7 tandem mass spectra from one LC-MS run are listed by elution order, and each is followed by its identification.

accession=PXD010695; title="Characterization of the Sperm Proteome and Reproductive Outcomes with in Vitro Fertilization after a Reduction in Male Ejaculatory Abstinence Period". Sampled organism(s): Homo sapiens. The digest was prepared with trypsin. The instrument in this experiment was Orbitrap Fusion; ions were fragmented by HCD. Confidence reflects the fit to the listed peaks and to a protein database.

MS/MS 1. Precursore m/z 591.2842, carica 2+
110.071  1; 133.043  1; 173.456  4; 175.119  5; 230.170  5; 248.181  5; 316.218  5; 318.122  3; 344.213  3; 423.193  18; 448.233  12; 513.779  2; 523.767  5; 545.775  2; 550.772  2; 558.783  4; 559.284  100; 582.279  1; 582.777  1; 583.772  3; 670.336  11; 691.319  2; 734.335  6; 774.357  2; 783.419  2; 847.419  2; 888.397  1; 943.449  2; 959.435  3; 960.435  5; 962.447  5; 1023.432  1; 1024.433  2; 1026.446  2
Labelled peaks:
Imm-C(cam): 133.043
y1: 175.119
whole tag: 230.170
a1: 316.218
y2-17: 318.122
b1: 344.213
y3: 448.233
prec-64^2: 559.284
prec-18^2: 582.279
prec-18^2 isotope: 582.777
b5-64: 670.336
y6: 691.319
b5: 734.335
y7-64: 774.357
b6-64: 783.419
b6: 847.419
b7-64: 943.449
Leading candidate: (+229.16)-NM(+15.99)GADLC(+57.02)R
Posterior probability: 0.99
Alternatives: -

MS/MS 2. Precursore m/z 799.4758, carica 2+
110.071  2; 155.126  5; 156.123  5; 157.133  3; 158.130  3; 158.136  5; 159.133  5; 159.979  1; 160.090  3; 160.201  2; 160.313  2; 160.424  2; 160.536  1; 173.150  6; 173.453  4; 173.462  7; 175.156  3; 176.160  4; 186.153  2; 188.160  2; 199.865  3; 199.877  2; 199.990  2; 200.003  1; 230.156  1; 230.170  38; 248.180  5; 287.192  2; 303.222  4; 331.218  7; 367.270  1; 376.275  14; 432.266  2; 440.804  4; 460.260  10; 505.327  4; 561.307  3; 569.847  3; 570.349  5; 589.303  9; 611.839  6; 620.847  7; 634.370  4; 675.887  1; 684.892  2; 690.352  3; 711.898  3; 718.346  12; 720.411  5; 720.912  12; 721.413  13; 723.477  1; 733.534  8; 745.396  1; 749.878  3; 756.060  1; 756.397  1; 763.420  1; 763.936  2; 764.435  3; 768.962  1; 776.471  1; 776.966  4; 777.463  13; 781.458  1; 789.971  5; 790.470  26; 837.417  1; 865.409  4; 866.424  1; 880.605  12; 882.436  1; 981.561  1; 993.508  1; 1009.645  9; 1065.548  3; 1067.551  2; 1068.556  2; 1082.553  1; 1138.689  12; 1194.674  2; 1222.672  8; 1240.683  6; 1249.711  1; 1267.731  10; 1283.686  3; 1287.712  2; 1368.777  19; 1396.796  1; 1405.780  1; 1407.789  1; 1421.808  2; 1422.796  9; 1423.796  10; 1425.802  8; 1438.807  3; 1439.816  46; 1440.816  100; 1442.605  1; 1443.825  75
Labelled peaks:
whole tag: 230.170
a1: 303.222
b1: 331.218
y1: 376.275
a2: 432.266
b2: 460.260
y4^2: 505.327
a3: 561.307
y5^2: 569.847
y5^2 isotope: 570.349
b3: 589.303
b6^2: 611.839
y6^2: 634.370
a4: 690.352
b4: 718.346
y2: 733.534
int(EEFK(+229.16)): 763.420
prec-18^2: 790.470
a5: 837.417
b5: 865.409
y3: 880.605
y4: 1009.645
y5: 1138.689
a6: 1194.674
b6: 1222.672
y6-18: 1249.711
y6: 1267.731
Leading candidate: (+229.16)-TEEEFK(+229.16)K(+229.16)
Posterior probability: 0.99
Alternatives: -

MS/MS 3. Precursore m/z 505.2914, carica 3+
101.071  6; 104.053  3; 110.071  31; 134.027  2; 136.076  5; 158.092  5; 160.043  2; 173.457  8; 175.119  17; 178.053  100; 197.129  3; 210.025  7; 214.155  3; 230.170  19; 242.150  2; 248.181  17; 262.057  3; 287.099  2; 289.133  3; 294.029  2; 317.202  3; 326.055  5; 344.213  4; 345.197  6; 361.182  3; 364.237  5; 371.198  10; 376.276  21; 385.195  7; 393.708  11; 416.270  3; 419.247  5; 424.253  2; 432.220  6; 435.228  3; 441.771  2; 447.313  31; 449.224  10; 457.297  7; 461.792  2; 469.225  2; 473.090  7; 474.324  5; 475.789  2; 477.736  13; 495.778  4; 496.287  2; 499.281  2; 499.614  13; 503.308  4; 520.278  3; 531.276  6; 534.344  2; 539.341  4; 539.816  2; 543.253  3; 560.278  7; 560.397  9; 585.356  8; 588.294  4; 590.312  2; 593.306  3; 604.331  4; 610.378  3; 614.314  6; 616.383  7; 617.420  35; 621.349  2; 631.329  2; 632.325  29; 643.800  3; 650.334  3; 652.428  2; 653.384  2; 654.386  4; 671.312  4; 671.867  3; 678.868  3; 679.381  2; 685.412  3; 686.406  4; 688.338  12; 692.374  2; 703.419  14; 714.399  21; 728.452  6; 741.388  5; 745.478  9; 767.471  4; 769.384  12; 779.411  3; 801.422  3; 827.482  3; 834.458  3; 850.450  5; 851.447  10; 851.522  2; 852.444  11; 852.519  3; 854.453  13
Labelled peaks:
Imm-Q: 101.071
Imm-H: 110.071
whole tag: 230.170
int(GIA): 242.150
a1: 317.202
b1: 345.197
y1: 376.276
b4^2: 385.195
y6^2: 441.771
y2: 447.313
b5^2: 449.224
b6-17^2: 469.225
b6^2: 477.736
prec-18^3: 499.281
prec-17^3: 499.614
b2: 531.276
y3: 560.397
a3: 604.331
b3-18: 614.314
y4: 617.420
b3: 632.325
y5-17: 728.452
a4: 741.388
y5: 745.478
b4: 769.384
Leading candidate: (+229.16)-DWTHQGIAK(+229.16)
Posterior probability: 0.99
Alternatives: -

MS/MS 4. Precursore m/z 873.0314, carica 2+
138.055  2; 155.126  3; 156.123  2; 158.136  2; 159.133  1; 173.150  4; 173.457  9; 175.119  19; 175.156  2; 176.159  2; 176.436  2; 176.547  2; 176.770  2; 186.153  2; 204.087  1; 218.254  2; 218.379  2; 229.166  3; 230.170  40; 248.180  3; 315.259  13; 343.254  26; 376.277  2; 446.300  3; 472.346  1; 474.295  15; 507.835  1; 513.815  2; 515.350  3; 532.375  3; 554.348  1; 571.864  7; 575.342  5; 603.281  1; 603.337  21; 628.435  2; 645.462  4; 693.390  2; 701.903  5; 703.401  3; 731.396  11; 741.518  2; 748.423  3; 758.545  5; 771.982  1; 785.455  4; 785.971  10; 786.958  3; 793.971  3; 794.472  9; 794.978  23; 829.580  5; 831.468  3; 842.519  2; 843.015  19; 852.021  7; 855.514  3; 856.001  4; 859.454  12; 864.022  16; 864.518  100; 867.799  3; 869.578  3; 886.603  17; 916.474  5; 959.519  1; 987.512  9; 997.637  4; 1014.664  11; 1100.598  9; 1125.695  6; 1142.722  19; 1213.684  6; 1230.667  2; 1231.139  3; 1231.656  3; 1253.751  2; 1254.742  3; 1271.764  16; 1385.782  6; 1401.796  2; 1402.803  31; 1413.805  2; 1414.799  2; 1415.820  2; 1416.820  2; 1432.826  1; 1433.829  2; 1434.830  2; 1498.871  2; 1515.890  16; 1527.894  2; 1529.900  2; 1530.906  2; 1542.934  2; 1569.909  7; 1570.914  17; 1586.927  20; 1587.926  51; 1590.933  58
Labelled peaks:
y1: 175.119
whole tag: 230.170
a1: 315.259
b1: 343.254
a2: 446.300
b2: 474.295
y7^2: 507.835
y2-17: 515.350
y2: 532.375
y8^2: 571.864
a3: 575.342
b3: 603.337
y3-17: 628.435
y3: 645.462
y10-17^2: 693.390
y10^2: 701.903
a4: 703.401
b4: 731.396
y4-17: 741.518
y4: 758.545
b10^2: 785.971
y5: 829.580
b5: 859.454
prec-18^2: 864.022
prec-17^2: 864.518
y6-17: 869.578
y6: 886.603
b6: 916.474
a7: 959.519
b7: 987.512
y7-17: 997.637
y7: 1014.664
b8: 1100.598
y8-17: 1125.695
y8: 1142.722
b9: 1213.684
y9-18: 1253.751
y9-17: 1254.742
y9: 1271.764
y10-17: 1385.782
y10: 1402.803
Leading candidate: (+229.16)-LMEQQGALLK(+229.16)R
Posterior probability: 0.99
Alternatives: -

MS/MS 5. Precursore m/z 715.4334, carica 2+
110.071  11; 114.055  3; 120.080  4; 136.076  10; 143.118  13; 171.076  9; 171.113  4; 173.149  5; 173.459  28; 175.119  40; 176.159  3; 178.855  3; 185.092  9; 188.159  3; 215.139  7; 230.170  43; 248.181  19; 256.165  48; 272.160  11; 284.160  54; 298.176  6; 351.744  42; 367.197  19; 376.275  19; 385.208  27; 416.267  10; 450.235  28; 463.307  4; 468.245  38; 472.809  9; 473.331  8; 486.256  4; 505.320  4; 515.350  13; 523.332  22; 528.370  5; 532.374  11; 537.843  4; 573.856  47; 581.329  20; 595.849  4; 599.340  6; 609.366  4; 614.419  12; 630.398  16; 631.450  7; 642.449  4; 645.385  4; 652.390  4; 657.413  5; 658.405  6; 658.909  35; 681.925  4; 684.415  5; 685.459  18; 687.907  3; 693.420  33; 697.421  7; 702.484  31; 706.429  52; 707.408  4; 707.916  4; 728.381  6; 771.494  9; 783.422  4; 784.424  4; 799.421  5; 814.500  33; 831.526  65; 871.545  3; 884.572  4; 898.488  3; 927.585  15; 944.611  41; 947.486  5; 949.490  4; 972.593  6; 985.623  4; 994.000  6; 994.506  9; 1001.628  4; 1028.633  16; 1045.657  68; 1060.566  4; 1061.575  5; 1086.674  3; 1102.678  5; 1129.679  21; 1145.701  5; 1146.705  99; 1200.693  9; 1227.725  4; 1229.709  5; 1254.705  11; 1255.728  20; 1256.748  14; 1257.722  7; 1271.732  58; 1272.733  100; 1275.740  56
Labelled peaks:
b1: 114.055
int(GI-28): 143.118
b2: 171.076
int(GI): 171.113
y1: 175.119
int(IT): 215.139
whole tag: 230.170
a3: 256.165
int(GIT): 272.160
b3: 284.160
b4-18: 367.197
b4: 385.208
y5^2: 416.267
b5-18: 468.245
y6^2: 472.809
b5: 486.256
y2-17: 515.350
y7^2: 523.332
int(AVK(+229.16)): 528.370
y2: 532.374
y8^2: 573.856
b6-18: 581.329
b6: 599.340
y3-17: 614.419
y9^2: 630.398
y3: 631.450
int(EAVK(+229.16)): 657.413
y10^2: 658.909
y4-17: 685.459
y4: 702.484
prec-18^2: 706.429
b7: 728.381
b8: 799.421
y5-17: 814.500
y5: 831.526
b9: 898.488
y6-17: 927.585
y6: 944.611
y7-17: 1028.633
y7: 1045.657
y8-17: 1129.679
y8: 1146.705
Leading candidate: (+42.01)-AGITTIEAVK(+229.16)R
Posterior probability: 0.99
Alternatives: -

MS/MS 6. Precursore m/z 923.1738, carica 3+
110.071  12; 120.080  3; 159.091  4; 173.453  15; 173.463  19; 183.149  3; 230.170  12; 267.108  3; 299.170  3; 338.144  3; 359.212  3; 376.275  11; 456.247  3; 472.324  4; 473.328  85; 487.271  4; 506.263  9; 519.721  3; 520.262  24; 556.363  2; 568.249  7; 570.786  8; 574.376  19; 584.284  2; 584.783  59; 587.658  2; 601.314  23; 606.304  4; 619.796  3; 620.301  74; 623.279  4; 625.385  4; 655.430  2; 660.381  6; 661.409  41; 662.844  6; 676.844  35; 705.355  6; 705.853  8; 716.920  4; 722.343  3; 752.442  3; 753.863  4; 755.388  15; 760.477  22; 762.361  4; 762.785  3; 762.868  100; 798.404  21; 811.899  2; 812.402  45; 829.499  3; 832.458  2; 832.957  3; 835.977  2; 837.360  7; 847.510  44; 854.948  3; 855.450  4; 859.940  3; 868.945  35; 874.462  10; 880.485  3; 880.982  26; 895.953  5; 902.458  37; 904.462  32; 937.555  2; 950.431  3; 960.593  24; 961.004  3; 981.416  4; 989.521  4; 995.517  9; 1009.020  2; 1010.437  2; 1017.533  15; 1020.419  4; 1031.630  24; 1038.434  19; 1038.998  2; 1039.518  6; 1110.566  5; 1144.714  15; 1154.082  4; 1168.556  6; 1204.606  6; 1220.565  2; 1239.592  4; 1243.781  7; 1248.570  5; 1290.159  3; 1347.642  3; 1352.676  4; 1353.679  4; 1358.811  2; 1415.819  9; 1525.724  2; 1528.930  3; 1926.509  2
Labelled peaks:
Imm-H: 110.071
Imm-F: 120.080
whole tag: 230.170
int(HE): 267.108
int(HEA): 338.144
b1: 359.212
y1: 376.275
y2: 473.328
b3: 487.271
b8^2: 520.262
y3-18: 556.363
int(PGFHE): 568.249
y3: 574.376
b4-17: 584.284
b9^2: 584.783
b4: 601.314
b10^2: 620.301
y4: 661.409
b11^2: 676.844
b12^2: 705.355
b12^2 isotope: 705.853
b13-18^2: 753.863
b6: 755.388
y5: 760.477
b13^2: 762.868
b14^2: 812.402
y6-18: 829.499
y6: 847.510
b15-18^2: 859.940
b15^2: 868.945
a7: 874.462
b16-17^2: 895.953
b7: 902.458
b16^2: 904.462
y7: 960.593
b17^2: 961.004
b18-18^2: 995.517
y8: 1031.630
b8: 1039.518
y9: 1144.714
b9: 1168.556
b10: 1239.592
y10: 1243.781
b11: 1352.676
b11 isotope: 1353.679
y11: 1358.811
y12: 1415.819
Leading candidate: (+229.16)-EGANPGFHEAIGDVLALSVSTPK(+229.16)
Posterior probability: 0.99
Alternatives: -

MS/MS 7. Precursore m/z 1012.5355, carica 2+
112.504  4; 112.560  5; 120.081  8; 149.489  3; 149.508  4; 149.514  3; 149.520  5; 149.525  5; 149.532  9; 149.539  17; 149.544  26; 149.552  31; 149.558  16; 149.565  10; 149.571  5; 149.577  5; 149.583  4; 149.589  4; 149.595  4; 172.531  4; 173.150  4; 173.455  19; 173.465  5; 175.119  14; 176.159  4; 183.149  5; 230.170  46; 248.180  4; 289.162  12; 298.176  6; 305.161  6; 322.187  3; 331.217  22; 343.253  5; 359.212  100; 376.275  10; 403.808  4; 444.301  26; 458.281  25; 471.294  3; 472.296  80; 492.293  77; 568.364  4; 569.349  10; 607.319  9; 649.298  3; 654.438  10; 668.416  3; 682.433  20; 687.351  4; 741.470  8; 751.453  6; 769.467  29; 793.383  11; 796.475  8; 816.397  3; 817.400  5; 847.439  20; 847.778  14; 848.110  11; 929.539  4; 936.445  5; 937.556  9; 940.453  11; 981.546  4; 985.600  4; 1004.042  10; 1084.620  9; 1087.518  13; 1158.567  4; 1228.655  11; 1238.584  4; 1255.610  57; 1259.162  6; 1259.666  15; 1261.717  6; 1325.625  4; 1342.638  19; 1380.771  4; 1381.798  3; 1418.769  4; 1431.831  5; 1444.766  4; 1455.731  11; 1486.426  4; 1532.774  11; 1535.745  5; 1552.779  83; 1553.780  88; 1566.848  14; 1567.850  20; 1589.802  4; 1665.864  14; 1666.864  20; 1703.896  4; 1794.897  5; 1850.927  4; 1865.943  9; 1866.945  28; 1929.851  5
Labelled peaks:
Imm-F: 120.081
y1: 175.119
whole tag: 230.170
int(PLS): 298.176
y2-17: 305.161
y2: 322.187
a1: 331.217
b1: 359.212
a2: 444.301
b2: 472.296
y4: 492.293
b3: 569.349
y5: 607.319
int(PAFFGE): 649.298
a4: 654.438
b4: 682.433
a5: 741.470
b5-18: 751.453
b5: 769.467
y7: 793.383
b7: 937.556
y8: 940.453
b8: 1084.620
y9: 1087.518
y10: 1158.567
y11-17: 1238.584
y11: 1255.610
y12-17: 1325.625
y12: 1342.638
y13: 1455.731
b12: 1532.774
y14-17: 1535.745
y14: 1552.779
y14 isotope: 1553.780
b13: 1589.802
y15: 1665.864
y15 isotope: 1666.864
Leading candidate: (+229.16)-ELPLSPAFFGEDGIFR
Posterior probability: 0.99
Alternatives: -